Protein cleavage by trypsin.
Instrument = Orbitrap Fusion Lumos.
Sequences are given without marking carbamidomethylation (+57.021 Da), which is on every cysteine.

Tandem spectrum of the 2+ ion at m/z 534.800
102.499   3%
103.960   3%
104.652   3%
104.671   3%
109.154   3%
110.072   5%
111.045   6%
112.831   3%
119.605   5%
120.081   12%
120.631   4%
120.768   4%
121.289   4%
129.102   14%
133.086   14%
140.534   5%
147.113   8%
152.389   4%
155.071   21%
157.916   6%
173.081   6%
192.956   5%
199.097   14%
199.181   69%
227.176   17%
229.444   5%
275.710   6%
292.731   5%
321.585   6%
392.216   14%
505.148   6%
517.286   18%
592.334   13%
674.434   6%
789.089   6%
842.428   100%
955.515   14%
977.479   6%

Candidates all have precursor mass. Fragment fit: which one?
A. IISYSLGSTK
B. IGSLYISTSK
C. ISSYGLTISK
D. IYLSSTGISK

IISYSLGSTK, candidate A. b and y ions matched: 6 for A, 2 for B, 2 for C and 3 for D.

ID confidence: 0.99
Interpreted peaks:
842.428 → y(8)
199.181 → a(2)
227.176 → b(2)
955.515 → y(9)
129.102 → y(1)-H2O
392.216 → y(4)
592.334 → y(6)
147.113 → y(1)